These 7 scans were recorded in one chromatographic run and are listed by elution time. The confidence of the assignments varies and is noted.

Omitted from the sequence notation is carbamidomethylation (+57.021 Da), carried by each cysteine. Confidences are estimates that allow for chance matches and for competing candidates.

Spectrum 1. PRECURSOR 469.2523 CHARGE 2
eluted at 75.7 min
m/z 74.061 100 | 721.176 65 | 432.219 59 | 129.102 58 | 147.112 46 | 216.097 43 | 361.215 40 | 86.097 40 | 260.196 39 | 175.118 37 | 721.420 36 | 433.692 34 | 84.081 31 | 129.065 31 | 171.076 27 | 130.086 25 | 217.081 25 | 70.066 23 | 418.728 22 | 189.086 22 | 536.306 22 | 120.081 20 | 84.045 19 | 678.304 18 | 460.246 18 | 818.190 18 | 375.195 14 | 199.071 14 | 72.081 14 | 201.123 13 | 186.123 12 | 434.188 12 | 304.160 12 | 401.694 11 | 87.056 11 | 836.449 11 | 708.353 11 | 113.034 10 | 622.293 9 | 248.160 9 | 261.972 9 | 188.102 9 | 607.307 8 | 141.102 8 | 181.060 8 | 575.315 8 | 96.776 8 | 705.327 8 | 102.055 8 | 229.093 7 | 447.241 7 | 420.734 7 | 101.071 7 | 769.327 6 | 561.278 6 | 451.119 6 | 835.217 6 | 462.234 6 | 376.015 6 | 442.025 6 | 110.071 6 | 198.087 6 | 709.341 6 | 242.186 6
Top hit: no peptide assigned

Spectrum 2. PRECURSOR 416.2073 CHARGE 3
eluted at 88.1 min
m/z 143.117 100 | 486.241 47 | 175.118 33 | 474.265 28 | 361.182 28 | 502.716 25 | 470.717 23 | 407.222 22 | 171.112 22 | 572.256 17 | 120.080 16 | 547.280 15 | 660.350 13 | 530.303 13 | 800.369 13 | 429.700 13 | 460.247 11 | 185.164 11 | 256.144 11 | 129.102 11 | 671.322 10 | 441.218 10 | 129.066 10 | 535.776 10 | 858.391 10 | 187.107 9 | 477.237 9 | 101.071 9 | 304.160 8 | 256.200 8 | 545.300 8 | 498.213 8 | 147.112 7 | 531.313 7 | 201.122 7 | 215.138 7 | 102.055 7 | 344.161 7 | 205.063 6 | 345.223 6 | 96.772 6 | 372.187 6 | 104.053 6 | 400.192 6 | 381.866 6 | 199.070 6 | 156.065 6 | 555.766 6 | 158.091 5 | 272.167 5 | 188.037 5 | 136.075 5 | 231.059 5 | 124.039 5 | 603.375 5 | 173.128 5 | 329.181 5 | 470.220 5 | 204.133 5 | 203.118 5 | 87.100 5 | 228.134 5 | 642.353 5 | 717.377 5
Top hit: no confident match

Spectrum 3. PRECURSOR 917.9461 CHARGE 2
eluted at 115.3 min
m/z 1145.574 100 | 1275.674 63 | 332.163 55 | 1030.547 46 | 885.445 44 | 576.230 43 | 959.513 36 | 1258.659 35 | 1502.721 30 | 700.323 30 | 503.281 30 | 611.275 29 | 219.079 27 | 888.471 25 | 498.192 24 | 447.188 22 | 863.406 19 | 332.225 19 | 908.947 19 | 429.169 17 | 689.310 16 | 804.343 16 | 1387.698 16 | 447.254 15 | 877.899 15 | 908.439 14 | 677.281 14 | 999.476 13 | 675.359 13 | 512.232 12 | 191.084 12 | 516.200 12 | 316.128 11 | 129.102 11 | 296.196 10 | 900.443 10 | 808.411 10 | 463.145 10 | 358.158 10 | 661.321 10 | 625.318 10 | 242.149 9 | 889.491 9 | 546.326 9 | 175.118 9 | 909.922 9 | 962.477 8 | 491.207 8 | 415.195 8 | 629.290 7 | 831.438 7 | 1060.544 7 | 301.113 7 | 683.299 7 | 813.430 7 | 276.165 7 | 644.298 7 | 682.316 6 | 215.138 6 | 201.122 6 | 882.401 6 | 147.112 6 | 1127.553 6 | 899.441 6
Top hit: none found

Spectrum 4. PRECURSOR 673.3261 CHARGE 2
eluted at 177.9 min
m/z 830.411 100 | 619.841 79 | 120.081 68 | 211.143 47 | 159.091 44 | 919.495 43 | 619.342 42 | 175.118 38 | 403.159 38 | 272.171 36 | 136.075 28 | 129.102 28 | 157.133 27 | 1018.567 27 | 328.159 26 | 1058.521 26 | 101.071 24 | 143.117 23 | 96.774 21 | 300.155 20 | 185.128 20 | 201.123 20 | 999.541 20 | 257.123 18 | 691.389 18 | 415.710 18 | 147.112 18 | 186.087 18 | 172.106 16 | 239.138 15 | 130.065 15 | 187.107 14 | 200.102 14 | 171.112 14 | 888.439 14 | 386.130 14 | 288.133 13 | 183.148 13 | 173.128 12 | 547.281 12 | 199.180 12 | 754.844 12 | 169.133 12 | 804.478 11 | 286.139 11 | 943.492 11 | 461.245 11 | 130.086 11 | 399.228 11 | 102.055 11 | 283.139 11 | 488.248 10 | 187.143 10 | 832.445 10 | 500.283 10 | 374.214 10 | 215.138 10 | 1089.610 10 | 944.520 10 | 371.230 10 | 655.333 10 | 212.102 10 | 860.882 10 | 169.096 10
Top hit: WTDLPWGSVER (70%)
Annotated peaks: y7 830.411, Imm-W 159.091, y1 175.118, b3 403.159, y9 1058.521, y7++ 415.710, b2 288.133, y5 547.281, y8 943.492, Imm-E 102.055

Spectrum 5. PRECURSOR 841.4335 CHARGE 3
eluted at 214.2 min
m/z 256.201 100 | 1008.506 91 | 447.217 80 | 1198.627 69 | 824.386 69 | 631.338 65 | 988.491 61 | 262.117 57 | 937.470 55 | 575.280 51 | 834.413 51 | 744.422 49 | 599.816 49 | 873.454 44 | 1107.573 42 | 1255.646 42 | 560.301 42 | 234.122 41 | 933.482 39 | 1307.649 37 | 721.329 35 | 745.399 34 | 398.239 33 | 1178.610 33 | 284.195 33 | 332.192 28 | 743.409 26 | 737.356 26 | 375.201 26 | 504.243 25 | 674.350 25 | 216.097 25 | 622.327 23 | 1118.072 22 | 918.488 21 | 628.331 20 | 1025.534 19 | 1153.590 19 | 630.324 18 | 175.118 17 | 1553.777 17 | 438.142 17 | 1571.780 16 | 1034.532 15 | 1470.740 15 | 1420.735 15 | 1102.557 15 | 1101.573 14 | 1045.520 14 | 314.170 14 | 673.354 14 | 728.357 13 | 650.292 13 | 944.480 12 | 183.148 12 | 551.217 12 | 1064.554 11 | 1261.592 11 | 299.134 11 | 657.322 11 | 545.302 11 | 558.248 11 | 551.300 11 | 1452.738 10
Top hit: unidentified

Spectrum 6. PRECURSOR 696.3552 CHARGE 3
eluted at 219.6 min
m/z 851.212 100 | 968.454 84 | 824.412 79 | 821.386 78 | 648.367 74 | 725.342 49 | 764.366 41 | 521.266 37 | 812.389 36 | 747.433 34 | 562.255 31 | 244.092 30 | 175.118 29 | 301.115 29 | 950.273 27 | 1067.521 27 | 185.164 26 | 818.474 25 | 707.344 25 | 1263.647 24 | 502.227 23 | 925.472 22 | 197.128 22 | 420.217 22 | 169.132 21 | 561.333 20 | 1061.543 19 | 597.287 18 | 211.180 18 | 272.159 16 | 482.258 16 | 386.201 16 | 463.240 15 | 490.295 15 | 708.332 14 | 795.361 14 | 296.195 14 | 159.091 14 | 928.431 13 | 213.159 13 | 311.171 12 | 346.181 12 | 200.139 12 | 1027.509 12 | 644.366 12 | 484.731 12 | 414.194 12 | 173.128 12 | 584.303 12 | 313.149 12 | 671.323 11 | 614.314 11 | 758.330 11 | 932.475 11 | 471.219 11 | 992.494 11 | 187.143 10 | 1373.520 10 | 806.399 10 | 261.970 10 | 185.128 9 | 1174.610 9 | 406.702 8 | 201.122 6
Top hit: no peptide assigned

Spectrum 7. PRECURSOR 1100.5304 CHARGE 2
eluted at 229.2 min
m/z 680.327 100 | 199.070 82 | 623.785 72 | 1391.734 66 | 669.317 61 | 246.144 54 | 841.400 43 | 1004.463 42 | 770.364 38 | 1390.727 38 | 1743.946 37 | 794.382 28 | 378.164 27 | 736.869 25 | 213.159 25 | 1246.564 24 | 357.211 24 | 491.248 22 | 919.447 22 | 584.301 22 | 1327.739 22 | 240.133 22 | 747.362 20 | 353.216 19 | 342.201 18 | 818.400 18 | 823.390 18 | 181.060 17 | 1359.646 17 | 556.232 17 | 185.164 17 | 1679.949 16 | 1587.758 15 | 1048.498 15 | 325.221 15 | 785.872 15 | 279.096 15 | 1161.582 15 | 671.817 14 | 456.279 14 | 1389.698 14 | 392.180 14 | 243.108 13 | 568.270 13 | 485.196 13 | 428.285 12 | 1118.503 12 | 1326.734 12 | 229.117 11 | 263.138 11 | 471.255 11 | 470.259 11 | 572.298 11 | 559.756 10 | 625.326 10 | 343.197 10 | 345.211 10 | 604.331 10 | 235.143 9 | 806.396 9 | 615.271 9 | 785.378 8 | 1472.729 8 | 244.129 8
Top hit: not identified

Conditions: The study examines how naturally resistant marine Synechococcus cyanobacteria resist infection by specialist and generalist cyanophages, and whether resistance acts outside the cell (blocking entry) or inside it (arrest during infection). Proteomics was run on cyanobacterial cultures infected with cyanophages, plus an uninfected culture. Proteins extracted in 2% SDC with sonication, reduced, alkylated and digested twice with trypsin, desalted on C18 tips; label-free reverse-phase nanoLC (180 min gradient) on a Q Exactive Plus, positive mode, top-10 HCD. Sample conditions: organism: Synechococcus; treatment: cyanophage infection. The digestion used trypsin. Ions fragmented via HCD.